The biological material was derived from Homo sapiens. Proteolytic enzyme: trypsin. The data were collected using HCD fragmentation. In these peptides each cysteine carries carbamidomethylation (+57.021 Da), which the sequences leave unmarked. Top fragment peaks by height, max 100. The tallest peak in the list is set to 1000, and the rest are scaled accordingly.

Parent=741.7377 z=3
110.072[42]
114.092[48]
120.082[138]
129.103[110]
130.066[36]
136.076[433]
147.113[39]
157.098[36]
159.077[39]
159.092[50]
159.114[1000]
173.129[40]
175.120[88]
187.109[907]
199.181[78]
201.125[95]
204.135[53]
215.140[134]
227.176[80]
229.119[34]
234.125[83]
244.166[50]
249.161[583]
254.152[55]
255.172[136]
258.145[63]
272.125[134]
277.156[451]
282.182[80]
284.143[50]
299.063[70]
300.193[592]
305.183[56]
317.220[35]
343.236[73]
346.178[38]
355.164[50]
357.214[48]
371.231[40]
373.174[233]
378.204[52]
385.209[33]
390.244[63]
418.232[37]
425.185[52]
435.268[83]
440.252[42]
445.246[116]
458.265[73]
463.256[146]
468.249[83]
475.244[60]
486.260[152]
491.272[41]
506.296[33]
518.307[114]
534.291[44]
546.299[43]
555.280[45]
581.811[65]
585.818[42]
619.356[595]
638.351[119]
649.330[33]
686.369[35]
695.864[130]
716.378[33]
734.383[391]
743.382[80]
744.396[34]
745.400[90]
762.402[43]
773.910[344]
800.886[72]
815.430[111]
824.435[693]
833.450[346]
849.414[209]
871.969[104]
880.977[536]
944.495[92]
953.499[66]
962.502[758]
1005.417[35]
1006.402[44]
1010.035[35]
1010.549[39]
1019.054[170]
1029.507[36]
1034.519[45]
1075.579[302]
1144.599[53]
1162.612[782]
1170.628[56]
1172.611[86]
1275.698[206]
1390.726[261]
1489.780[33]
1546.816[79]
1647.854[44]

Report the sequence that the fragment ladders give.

The precursor's neutral mass is 2222.191 Da, given m/z 741.7377 and charge 3+.

y series | from C-terminus | start H2O + H+ (19.018):
y1 147.113: +128.095 = K
y2 204.135: +57.022 = G
y3 305.183: +101.048 = T
y5 518.307: +213.124 = a mass that would fit G + R, or N + V
y6 619.356: +101.049 = T
y7 734.383: +115.027 = D
y8 833.450: +99.067 = V
y9 962.502: +129.052 = E
y10 1075.579: +113.077 = L/I
y11 1162.612: +87.033 = S
y12 1275.698: +113.086 = L/I
y14 1489.780: +214.082 = a mass that would fit D + V
y15 1546.816: +57.036 = G
y16 1647.854: +101.038 = T
Delta (MH+ - last y): 575.34 = a stretch that the mass alone does not identify

b series | from N-terminus | start H+ (1.007):
b2 187.109: +186.102 = a mass that would fit S + V
b3 300.193: +113.084 = L/I
b4 463.256: +163.063 = Y

The complement of y 1647.854 lies 113.10 from b 463.256: L/I

The steps fix {186.102}LYLTG{214.082}LSLEVDT{213.124}TGK, where a mass stands for residues that they leave open. Any L could be I.

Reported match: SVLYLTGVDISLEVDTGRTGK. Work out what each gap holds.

SV weighs 186.100, for the gap of 186.102.
VD weighs 214.095, for the gap of 214.082.
GR weighs 213.123, for the gap of 213.124.
Whole peptide: calculated 2222.179 Da, measured 2222.191.

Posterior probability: 99%
Assignments: y1-18 (129.103) | Imm-Y (136.076) | y1 (147.113) | internal-GV (157.098) | internal-TG (159.077) | a2 (159.114) | internal-IS-28 (173.129) | b2 (187.109) | internal-IS (201.125) | y2 (204.135) | internal-LT (215.140) | internal-DI (229.119) | internal-LY-28 (249.161) | internal-TGV (258.145) | internal-GVD (272.125) | internal-LY (277.156) | b3-18 (282.182) | b3 (300.193) | y3 (305.183) | internal-LTGV (371.231) | internal-TGVD (373.174) | internal-YLT (378.204) | internal-GVDI (385.209) | b4-18 (445.246) | b4 (463.256) | y5 (518.307) | y11^2 (581.811) | y6 (619.356) | y12^2 (638.351) | y13^2 (695.864) | y7-18 (716.378) | y7 (734.383) | y14^2 (745.400) | y15^2 (773.910) | y16^2 (824.435) | y8 (833.450) | y17-18^2 (871.969) | y17^2 (880.977) | y18-18^2 (953.499) | y9 (962.502) | y19^2 (1019.054) | y10 (1075.579) | y11-18 (1144.599) | y11 (1162.612) | y12 (1275.698) | y14 (1489.780) | y15 (1546.816) | y16 (1647.854)